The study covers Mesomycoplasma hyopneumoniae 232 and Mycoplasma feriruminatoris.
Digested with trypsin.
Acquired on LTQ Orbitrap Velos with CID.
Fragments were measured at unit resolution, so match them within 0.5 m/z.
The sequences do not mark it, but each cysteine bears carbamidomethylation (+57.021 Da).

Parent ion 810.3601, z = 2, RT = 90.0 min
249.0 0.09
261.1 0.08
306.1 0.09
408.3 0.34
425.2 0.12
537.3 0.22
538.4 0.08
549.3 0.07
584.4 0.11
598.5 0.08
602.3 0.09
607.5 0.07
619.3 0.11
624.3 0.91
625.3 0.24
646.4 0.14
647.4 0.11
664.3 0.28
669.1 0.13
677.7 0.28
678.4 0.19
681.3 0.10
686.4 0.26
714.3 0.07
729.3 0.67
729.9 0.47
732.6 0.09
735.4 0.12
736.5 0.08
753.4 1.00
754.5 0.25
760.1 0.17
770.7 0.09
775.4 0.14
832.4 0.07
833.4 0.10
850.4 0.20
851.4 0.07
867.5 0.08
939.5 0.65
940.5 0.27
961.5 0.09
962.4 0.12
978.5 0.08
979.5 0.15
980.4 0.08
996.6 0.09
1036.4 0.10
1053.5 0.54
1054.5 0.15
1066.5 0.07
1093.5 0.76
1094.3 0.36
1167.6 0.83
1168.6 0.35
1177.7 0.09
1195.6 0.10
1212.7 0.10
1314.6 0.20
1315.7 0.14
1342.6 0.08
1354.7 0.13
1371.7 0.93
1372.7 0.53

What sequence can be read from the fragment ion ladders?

Precursor neutral mass is 1618.706 Da (m/z 810.3601, charge state 2+).

In the y series, reading runs from the C-terminus and begins at water plus a proton (19.018):
y2 261.1: +242.1 = tentatively E + L/I, or K/Q + N, order unknown
y3 408.3: +147.2 = F
y4 537.3: +129.0 = E
y5 624.3: +87.0 = S
y6 753.4: +129.1 = E
y7 939.5: +186.1 = W
y8 1053.5: +114.0 = N
y9 1167.6: +114.1 = N
y10 1314.6: +147.0 = F
y11 1371.7: +57.1 = G
Delta (MH+ - last y): 248.0 = tentatively F + T, or M(+15.99) + T, order unknown

b series read N-terminus first; origin at a proton (1.007):
b(n) 306.1: +305.1 = a gap of unknown composition
b(n) 681.3: +375.2 = a gap of unknown composition
b(n) 867.5: +186.2 = W
b(n) 996.6: +129.1 = E
b(n) 1212.7: +216.1 = tentatively D + T, or E + S, order unknown
Final b -> MH+ less water: 389.0 = a gap of unknown composition

These singly charged ions give only part of the sequence: <248.0>GFNNWESEF<242.1>.

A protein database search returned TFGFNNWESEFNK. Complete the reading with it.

248.0: TF, 248.116 by calculation
242.1: NK, 242.138 by calculation
Total: 1618.705 Da calculated, 1618.706 Da from the precursor.

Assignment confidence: firm, 99%
Marked peaks: y2+ 261.1, b3+ 306.1, y3+ 408.3, a4+ 425.2, y4+ 537.3, y4+ M+1 538.4, b5-H2O+ 549.3, y9++ 584.4, y5-NH3+ 607.5, y5+ 624.3, y5+ M+1 625.3, b6-NH3+ 664.3, b6+ 681.3, y11++ 686.4, y6-H2O+ 735.4, y6+ 753.4, y6+ M+1 754.5, y12++ 760.1, b7-NH3+ 850.4, b7-NH3+ M+1 851.4, b7+ 867.5, y7+ 939.5, y7+ M+1 940.5, b8-H2O+ 978.5, b8-NH3+ 979.5, b8-NH3+ M+1 980.4, b8+ 996.6, y8+ 1053.5, y8+ M+1 1054.5, b9-NH3+ 1066.5, y9+ 1167.6, y9+ M+1 1168.6, b10+ 1212.7, y10+ 1314.6, y10+ M+1 1315.7, b11-NH3+ 1342.6, y11+ 1371.7, y11+ M+1 1372.7